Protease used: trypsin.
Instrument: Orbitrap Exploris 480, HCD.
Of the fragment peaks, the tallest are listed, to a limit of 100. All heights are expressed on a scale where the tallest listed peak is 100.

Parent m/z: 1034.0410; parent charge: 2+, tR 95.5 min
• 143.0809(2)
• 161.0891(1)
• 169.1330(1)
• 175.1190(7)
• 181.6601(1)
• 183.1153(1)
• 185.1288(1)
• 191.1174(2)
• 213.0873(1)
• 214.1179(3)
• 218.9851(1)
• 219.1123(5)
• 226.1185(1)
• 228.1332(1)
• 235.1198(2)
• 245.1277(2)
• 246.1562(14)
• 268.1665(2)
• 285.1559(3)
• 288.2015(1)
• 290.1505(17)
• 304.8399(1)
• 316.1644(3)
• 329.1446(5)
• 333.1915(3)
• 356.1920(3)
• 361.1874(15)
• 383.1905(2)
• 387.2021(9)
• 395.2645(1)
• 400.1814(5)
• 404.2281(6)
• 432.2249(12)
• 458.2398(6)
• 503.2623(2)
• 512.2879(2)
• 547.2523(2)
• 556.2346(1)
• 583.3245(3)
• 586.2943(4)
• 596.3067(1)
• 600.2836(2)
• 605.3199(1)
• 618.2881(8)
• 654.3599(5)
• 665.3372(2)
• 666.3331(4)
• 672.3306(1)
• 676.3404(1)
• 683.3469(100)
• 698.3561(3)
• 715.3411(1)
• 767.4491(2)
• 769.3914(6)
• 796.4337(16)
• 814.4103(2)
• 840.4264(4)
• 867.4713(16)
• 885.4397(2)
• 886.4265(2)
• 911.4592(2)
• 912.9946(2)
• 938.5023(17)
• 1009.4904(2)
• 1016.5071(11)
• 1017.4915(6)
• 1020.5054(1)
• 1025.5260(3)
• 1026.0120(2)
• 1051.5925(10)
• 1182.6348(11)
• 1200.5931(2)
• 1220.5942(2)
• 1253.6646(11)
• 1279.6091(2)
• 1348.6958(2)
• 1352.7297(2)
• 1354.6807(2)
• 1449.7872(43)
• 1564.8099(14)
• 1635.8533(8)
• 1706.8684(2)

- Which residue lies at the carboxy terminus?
  Residue: arginine (R).

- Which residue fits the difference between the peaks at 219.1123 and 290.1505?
  The residue matching the gap of 71.0382 is alanine (A), residue mass 71.0371.

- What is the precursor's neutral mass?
  2066.067 Da, calculated as (m/z − 1.00728) × 2.

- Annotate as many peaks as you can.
  m/z 143.0809: int. AA
m/z 175.1190: y1
m/z 185.1288: int. LA
m/z 191.1174: a2
m/z 213.0873: int. DP
m/z 214.1179: int. AAA
m/z 219.1123: b2
m/z 226.1185: int. PQ
m/z 246.1562: y2
m/z 268.1665: int. PVA
m/z 285.1559: int. AAAA
m/z 290.1505: b3
m/z 329.1446: int. AAAD
m/z 333.1915: a4
m/z 361.1874: b4
m/z 383.1905: int. ADPV
m/z 404.2281: a5
m/z 432.2249: b5
m/z 503.2623: b6
m/z 512.2879: int. PVAML
m/z 583.3245: int. PVAMLA
m/z 586.2943: y5
m/z 600.2836: b7-H2O
m/z 618.2881: b7
m/z 665.3372: y6-H2O
m/z 683.3469: y6
m/z 715.3411: b8
m/z 796.4337: y7
m/z 814.4103: b9
m/z 867.4713: y8
m/z 885.4397: b10
m/z 938.5023: y9
m/z 1025.5260: p-NH3++
m/z 1051.5925: y10
m/z 1182.6348: y11
m/z 1200.5931: b13
m/z 1253.6646: y12
m/z 1352.7297: y13
m/z 1449.7872: y14
m/z 1564.8099: y15
m/z 1635.8533: y16

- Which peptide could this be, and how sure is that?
  AFAAAADPVAMLAALPPQDAR
Match probability: 99%

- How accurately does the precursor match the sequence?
  The calculated m/z is 1034.0382, so the error is +2.7 ppm.